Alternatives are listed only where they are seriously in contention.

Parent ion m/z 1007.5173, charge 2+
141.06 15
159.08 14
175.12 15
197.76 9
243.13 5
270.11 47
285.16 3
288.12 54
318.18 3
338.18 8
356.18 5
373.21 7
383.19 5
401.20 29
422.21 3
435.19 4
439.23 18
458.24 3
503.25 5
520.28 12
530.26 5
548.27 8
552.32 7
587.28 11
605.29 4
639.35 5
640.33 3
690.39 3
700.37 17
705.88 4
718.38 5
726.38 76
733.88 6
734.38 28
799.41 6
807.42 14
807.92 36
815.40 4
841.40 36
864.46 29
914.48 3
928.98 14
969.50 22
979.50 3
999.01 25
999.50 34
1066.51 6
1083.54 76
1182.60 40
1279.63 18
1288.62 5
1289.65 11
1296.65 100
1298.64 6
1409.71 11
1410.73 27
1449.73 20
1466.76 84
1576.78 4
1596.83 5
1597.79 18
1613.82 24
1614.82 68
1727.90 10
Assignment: GTELFGLNVNKDSSITYR [almost certain, 99%]
Mods: none
Theoretical neutral mass: 2013.0167 Da
Mass error: +1.7 ppm
Bonds covered: 16 of 17
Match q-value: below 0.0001
Protein match: 1,4-alpha-glucan-branching enzyme (SMACR_04163, A0A8S8ZS78)
Residues the ladder does not order: G1-T2
Annotation: [(159.08, "b2"), (175.12, "y1"), (243.13, "EL internal"), (270.11, "b3-H2O"), (285.16, "GLN internal"), (288.12, "b3"), (318.18, "LFG internal"), (338.18, "y2"), (373.21, "a4"), (383.19, "b4-H2O"), (401.20, "b4"), (422.21, "y3-NH3"), (439.23, "y3"), (520.28, "a5"), (530.26, "b5-H2O"), (548.27, "b5"), (552.32, "y4"), (587.28, "b6-H2O"), (605.29, "b6"), (639.35, "y5"), (700.37, "b7-H2O"), (718.38, "b7"), (726.38, "y6"), (733.88, "y13++"), (807.42, "y14++"), (815.40, "b8-NH3"), (841.40, "y7"), (914.48, "b9-NH3"), (969.50, "y8"), (999.01, "precursor-NH3++"), (1066.51, "y9-NH3"), (1083.54, "y9"), (1182.60, "y10"), (1279.63, "y11-NH3"), (1296.65, "y11"), (1409.71, "y12"), (1449.73, "y13-NH3"), (1466.76, "y13"), (1596.83, "y14-NH3"), (1613.82, "y14")]

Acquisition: Source species: Sordaria macrospora. Protease for the digest: trypsin.